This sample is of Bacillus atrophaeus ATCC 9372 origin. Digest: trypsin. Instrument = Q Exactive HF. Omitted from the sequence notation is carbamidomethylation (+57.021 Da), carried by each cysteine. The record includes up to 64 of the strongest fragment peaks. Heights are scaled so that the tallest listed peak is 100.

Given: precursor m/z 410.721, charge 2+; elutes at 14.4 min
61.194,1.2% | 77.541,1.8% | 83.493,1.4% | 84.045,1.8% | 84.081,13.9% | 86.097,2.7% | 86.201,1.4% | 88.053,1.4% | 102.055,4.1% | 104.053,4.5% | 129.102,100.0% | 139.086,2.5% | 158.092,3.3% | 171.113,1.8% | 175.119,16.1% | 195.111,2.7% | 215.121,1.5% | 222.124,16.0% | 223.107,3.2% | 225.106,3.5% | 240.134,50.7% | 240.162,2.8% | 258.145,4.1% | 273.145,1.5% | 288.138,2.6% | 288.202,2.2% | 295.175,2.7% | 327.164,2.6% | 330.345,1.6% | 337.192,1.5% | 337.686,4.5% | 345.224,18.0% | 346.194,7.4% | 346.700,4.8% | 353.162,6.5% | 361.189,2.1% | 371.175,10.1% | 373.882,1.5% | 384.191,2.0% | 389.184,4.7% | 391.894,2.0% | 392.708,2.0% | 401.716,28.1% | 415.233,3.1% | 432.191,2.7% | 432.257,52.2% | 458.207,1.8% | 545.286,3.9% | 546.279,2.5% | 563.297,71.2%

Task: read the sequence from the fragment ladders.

The precursor is at m/z 410.721, its charge is 2+, and its neutral mass is 819.427 Da.

y series, read from the C-terminus, beginning at water plus a proton (19.018):
y1 175.119: +156.101 = R
y2 288.202: +113.083 = L/I
y3 345.224: +57.022 = G
y4 432.257: +87.033 = S
y5 563.297: +131.040 = M
The gap from the last y ion to the whole peptide (MH+) is 257.14, which corresponds to a gap that may be E + K, or R + T (this step gives no order)

b ladder, starting at 1.007 for a proton, read from the N-terminus:
b2 258.145: +257.138 = a gap that may be E + K, or R + T (this step gives no order)
b3 389.184: +131.039 = M

Combined: <257.138>MSGLR. These steps give only the mass of each gap. L is written for L/I.

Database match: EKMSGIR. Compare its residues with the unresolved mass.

Gap 257.138 -> EK (257.138)
Calculated mass 819.427 Da; observed 819.427 Da.

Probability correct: 0.99
Matched peaks:
175.119 y1
288.202 y2
345.224 y3
432.257 y4
563.297 y5
258.145 b2
389.184 b3
158.092 y1-17
415.233 y4-17
545.286 y5-18
273.145 y5-18(2+)
337.192 y6-18(2+)
337.686 y6-17(2+)
240.134 b2-18
371.175 b3-18
458.207 b4-18
102.055 a1
361.189 a3
401.716 prec-18(2+)
171.113 int(GI)
84.045 immonium E-18
84.081 immonium K-17
86.097 immonium L/I
104.053 immonium M